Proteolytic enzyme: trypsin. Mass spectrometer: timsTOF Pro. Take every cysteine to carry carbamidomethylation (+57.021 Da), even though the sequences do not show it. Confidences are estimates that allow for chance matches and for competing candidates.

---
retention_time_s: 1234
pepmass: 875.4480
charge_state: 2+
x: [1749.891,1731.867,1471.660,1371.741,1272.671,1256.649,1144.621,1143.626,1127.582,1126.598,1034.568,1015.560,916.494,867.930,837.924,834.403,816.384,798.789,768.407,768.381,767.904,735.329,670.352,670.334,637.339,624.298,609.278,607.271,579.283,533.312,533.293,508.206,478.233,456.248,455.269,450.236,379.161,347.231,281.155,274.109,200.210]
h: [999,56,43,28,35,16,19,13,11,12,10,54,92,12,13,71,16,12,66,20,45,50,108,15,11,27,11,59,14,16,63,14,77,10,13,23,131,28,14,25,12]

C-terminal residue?
The residue is lysine (K).

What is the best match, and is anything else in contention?
1) SQYVEQVFVHGESLK (very high, 99%)

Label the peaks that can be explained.
- 347.231: y3
- 533.293: y5
- 670.352: y6
- 916.494: y8
- 1015.560: y9
- 1143.626: y10
- 1272.671: y11
- 1371.741: y12
- 767.904: y13^2
- 379.161: b3
- 478.233: b4
- 607.271: b5
- 735.329: b6
- 834.403: b7
- 450.236: y8-NH3^2
- 1126.598: y10-NH3
- 816.384: b7-H2O
- 579.283: a5
- 1749.891: parent
- 456.248: int. VEQV
- 768.407: y13^2 13C